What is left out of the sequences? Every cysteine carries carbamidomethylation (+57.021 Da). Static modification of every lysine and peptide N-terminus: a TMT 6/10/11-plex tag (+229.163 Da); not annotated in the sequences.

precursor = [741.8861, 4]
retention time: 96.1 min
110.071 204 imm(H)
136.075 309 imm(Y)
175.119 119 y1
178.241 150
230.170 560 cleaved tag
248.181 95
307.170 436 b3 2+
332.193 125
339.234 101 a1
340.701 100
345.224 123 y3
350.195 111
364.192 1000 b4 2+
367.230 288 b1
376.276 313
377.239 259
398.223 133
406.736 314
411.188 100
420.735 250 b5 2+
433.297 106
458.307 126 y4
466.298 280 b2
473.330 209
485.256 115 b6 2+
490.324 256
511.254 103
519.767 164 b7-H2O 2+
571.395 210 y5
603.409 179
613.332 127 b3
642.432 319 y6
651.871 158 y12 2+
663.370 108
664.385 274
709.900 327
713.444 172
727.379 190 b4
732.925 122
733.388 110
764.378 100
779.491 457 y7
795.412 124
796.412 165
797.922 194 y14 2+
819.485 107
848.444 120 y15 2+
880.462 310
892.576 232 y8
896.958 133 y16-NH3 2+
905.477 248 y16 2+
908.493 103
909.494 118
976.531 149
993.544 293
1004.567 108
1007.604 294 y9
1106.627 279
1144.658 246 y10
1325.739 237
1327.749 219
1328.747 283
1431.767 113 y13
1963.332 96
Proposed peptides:
#1 HVM(ox)NLESVNTYEGTHDIHALILGR [99%]
PTMs: oxidation on M3
Calculated mass: 2963.5126 Da
Error: +0.9 ppm
Explained intensity: 53%
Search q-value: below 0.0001
Protein match: Glutaryl-CoA dehydrogenase, mitochondrial (GCDH, A0ABI8ART4)
Protein's organism: Felis catus
Neutral mass: 2963.515 Da
Stretches of unproven order: S7-V8, G13-T14, L22-G23
Probable co-eluting peptide: FLLSESGSGK/2 at m/z 741.93, with y1 376.276, y2 433.297, b2 490.324, b3 603.409, y5 664.385, b5 819.485, y7 880.462, y8 993.544, y9 1106.627

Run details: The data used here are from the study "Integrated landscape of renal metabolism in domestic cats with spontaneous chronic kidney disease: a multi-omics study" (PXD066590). Source organism: Felis catus. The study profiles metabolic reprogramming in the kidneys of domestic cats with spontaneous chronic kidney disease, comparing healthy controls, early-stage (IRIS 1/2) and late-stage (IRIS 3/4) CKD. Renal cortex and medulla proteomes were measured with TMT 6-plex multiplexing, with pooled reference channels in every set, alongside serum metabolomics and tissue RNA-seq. Sample conditions: material: kidney cortex. The peptides result from digestion with trypsin. For these measurements the instrument was Orbitrap Fusion Lumos.